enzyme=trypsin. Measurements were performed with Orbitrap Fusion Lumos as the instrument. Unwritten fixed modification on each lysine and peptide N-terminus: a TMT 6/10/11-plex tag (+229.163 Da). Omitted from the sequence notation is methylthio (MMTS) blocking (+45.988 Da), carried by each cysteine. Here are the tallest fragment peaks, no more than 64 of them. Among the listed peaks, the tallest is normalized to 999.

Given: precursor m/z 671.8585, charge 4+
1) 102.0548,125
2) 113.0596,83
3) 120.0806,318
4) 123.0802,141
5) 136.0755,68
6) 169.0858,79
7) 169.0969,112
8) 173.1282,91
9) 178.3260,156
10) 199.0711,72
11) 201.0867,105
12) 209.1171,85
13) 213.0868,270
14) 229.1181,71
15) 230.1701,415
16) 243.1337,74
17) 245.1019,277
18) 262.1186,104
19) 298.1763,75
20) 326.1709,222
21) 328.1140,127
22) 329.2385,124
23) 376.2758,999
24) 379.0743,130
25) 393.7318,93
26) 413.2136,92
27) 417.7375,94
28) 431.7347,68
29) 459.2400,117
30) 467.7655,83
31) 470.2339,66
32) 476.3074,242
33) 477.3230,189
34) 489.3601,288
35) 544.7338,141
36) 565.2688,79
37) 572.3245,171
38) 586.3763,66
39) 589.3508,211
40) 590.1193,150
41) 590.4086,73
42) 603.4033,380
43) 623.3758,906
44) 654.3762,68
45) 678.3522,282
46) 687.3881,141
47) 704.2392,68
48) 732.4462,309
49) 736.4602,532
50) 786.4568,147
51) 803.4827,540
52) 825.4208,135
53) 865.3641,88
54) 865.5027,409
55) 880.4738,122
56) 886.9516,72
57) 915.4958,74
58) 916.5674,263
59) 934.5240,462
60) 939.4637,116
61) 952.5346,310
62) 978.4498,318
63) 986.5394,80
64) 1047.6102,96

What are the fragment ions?
y(1) (376.2758); y(2) (489.3601); y(3) (603.4033); y(4) (732.4462); y(5) (803.4827); y(6) (916.5674); b(1) (329.2385); b(2) (476.3074); b(3) (623.3758); b(4) (736.4602); b(5) (865.5027); b(6) (952.5346); y(3)-17 (586.3763); y(5)-17 (786.4568); y(5)-17^2 (393.7318); b(6)-18 (934.5240); b(7)-18 (1047.6102); internal-AE (201.0867); internal-DP (213.0868); internal-DI (229.1181); internal-IE (243.1337); internal-PDI (326.1709); internal-DPD (328.1140); internal-CND (379.0743); imm. E (102.0548); imm. F (120.0806); whole tag (230.1701)

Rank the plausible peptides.
1. VFFIESICNDPDIIAENIK (prob. 99%)

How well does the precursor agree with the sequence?
Taking 671.8574 as the calculated m/z, the error equals +1.6 ppm.